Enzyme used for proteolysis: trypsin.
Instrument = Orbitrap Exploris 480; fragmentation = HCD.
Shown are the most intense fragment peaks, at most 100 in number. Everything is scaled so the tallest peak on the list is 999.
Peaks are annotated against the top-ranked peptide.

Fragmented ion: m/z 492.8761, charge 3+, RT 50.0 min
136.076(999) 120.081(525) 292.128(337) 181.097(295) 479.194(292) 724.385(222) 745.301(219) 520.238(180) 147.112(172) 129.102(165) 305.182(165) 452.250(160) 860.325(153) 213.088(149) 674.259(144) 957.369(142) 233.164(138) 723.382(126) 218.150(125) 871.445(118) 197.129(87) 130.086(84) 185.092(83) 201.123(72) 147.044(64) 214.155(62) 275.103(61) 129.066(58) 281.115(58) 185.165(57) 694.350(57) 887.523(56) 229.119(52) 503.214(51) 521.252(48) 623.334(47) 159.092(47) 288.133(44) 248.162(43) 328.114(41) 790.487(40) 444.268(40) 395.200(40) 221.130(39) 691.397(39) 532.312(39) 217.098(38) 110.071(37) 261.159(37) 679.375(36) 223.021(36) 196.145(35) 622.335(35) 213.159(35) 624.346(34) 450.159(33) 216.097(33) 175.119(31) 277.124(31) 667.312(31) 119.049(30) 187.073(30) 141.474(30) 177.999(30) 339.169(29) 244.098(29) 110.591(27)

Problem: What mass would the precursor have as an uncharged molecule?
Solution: Result 1475.606 Da; calc: (m/z − 1.00728) × 3.

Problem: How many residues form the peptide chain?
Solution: Number of residues: 12.

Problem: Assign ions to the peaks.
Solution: y1 +K at 147.112 | y2 +A at 218.150 | y3 +S at 305.182 | y4 +F at 452.250 | y5 +C(+119.00) at 674.259 | y6 +A at 745.301 | y7 +D at 860.325 | y8 +P at 957.369 | y8^2 at 479.194 | b2 +YQ at 292.128 | b4 +ID at 520.238 | y1-18 at 129.102 | y1-17 at 130.086 | y2-17 at 201.123 | b2-17 at 275.103 | b4-17 at 503.214 | int(DP-28) at 185.092 | int(DA) at 187.073 | int(DP) at 213.088 | int(ID) at 229.119 | int(DPD) at 328.114 | imm F at 120.081 | imm Y at 136.076

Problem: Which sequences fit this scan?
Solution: {"YQIDPDAC(+119.00)FSAK": 0.90}

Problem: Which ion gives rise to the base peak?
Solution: m/z 136.076 is labelled imm Y, which refers to the immonium ion of tyrosine.

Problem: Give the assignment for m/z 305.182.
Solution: That peak, m/z 305.182, is y3: the last 3 residues (SAK), charge 1+.

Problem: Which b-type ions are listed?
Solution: b2 and b4.